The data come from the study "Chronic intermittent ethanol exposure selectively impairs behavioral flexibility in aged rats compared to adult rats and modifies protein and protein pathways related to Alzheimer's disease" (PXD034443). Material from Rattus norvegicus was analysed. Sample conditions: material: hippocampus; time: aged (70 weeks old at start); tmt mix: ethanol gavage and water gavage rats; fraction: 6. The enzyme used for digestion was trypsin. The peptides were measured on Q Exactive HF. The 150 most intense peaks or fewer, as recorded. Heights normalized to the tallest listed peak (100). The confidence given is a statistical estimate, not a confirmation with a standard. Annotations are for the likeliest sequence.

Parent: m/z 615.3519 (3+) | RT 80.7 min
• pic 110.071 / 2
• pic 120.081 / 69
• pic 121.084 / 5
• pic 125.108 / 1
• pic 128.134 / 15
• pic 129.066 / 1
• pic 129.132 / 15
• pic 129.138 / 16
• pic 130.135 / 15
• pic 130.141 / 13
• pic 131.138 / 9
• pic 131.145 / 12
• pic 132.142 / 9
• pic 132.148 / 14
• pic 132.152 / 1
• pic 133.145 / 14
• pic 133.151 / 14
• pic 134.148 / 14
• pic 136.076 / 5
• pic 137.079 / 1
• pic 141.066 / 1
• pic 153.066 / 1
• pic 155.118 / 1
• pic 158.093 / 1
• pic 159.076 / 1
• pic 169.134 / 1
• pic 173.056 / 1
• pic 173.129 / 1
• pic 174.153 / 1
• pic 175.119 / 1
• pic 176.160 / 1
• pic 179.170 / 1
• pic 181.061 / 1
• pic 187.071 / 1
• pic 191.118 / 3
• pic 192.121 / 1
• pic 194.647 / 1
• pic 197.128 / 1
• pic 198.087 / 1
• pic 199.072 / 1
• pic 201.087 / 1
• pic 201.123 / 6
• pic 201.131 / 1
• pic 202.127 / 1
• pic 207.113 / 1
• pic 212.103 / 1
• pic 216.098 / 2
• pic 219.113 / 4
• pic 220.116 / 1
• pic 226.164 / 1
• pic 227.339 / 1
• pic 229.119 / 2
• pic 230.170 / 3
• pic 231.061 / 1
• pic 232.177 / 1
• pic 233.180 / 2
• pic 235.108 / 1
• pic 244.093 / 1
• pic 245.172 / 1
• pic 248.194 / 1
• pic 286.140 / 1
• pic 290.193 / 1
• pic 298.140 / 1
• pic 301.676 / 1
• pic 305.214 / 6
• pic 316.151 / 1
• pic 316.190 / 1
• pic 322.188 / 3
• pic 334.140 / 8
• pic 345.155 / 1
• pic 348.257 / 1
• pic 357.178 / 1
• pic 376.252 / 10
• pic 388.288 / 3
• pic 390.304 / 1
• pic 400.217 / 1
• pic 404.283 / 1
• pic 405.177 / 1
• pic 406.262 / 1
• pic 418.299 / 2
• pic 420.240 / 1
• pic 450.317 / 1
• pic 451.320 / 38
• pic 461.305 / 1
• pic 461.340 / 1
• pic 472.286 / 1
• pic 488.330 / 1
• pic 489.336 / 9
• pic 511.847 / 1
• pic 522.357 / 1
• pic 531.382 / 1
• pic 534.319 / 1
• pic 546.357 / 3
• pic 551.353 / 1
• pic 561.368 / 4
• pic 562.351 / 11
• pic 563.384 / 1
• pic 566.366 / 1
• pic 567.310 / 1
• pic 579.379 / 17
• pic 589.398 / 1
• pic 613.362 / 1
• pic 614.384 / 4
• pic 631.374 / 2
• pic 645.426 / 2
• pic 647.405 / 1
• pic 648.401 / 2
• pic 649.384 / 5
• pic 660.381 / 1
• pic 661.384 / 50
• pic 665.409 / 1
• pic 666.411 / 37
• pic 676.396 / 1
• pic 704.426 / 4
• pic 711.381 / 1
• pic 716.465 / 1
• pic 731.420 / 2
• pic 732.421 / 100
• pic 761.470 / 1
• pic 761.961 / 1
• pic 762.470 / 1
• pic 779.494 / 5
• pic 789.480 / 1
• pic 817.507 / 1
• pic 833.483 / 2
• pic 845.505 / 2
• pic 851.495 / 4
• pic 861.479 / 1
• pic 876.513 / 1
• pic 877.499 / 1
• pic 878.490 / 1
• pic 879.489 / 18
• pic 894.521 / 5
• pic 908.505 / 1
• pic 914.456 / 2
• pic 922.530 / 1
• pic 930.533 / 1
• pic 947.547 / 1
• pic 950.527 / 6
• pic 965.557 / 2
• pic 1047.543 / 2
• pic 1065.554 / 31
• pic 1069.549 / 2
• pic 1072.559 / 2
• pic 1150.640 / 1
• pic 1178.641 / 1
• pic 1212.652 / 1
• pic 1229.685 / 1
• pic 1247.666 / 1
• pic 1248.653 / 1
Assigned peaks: 732.421 = b5+, 120.081 = immonium F, 661.384 = b4+, 451.320 = y1+, 666.411 = y3+, 1065.554 = b8+, 879.489 = b6+, 579.379 = y2+, 129.138 = reporter ion, 128.134 = reporter ion, 130.135 = reporter ion, 129.132 = reporter ion, 133.145 = reporter ion, 132.148 = reporter ion, 134.148 = reporter ion, 133.151 = reporter ion, 130.141 = reporter ion, 131.145 = reporter ion, 562.351 = y2-NH3+, 376.252 = b1+, 131.138 = reporter ion, 132.142 = reporter ion, 489.336 = b2+, 334.140 = internal DAF, 950.527 = b7+, 201.123 = internal LS, 305.214 = cleaved tag, 894.521 = y5+, 779.494 = y4+, 649.384 = y3-NH3+, 121.084 = immonium F iso1, 561.368 = y2-H2O+, 219.113 = internal AF, 851.495 = a6+, 704.426 = a5+, 546.357 = b3+, 191.118 = internal AF-CO, 965.557 = y6+, 216.098 = internal SQ, 648.401 = y3-H2O+, 1047.543 = b8-H2O+, 229.119 = internal DL, 173.056 = internal GD, 187.071 = internal DA, 348.257 = a1+, 316.151 = internal DLS, 286.140 = internal LGD, 198.087 = internal SQ-H2O, 405.177 = internal DAFA, 762.470 = y4-NH3+, 861.479 = b6-H2O+, 947.547 = y6-H2O+, 159.076 = internal DA-CO, 290.193 = y2++, 226.164 = y1++, 1178.641 = b9+, 173.129 = internal LS-CO, 298.140 = internal DLS-H2O, 922.530 = p++, 357.178 = internal LGDA, 876.513 = y5-H2O+, 244.093 = internal GDA, 220.116 = internal AF iso1, 202.127 = internal LS iso1, 877.499 = y5-NH3+, 461.340 = a2+, 192.121 = internal AF-CO iso1, 132.152 = reporter ion, 1150.640 = a9+, 1247.666 = b10-H2O+
Sequences that fit:
1. [TMTpro]-ALGDAFADLSQK[TMTpro] (99%)
Calculated monoisotopic mass: 1843.0337 Da
Precursor mass error: +0.1 ppm
Explained intensity: 90%
Cleavages seen: 11 of 11
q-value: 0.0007
Protein match: Arfaptin-2 (Arfip2, Q6AY65)
Protein positions: 163-174
Protein's organism: Rattus norvegicus
Termini: one end was not made by the enzyme
Residues whose order the peaks leave open: none